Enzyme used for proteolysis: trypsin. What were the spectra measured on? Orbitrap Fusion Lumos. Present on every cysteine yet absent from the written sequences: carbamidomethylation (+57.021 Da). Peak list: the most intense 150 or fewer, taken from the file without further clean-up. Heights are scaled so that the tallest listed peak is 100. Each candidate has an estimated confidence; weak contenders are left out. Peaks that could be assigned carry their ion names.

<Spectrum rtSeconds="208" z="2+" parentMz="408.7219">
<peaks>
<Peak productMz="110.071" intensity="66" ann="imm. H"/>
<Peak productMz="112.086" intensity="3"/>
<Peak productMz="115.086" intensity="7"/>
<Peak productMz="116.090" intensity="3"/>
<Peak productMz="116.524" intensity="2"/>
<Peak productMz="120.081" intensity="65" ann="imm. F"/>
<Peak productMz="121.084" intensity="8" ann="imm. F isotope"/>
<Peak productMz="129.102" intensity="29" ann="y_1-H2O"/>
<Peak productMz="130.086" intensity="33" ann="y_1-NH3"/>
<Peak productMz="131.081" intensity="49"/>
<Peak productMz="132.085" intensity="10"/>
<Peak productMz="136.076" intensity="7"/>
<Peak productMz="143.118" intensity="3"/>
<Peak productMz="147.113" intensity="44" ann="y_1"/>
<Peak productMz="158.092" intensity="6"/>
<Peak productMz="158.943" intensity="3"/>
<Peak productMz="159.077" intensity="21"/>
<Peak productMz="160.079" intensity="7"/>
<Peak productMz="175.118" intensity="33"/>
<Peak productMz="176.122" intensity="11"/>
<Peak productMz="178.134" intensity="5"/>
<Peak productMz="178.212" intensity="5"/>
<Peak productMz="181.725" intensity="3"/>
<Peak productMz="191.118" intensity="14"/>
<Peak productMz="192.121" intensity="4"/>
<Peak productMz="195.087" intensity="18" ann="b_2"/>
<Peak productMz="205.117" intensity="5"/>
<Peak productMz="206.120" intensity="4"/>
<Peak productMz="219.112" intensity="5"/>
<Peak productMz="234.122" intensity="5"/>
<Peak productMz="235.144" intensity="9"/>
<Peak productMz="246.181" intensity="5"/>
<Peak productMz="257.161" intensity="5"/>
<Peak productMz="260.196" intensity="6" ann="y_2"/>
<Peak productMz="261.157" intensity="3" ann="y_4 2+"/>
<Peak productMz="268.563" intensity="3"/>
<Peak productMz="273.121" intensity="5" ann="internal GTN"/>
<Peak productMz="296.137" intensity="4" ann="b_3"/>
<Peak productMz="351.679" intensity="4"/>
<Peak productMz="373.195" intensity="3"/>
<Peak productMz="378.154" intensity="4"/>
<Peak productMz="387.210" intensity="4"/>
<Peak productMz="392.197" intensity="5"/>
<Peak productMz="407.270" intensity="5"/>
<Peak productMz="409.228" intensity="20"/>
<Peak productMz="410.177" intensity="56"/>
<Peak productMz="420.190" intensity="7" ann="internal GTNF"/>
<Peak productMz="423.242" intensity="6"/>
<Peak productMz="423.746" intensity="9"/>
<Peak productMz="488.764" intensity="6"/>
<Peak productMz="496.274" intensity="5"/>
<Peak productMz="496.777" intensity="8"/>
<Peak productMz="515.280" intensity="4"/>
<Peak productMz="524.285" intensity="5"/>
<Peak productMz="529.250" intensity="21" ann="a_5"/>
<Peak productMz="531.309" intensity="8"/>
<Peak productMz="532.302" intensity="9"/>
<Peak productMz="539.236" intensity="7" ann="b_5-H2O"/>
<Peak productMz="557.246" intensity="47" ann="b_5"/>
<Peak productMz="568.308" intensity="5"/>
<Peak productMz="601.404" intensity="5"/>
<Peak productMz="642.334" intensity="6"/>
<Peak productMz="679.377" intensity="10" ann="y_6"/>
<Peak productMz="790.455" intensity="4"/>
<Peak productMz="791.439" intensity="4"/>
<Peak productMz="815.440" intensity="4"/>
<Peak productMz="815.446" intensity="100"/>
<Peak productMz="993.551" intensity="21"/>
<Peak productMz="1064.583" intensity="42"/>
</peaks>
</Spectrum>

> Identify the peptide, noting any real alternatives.
HGTNFLK - probable

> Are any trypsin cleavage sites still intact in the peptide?
No missed cleavages.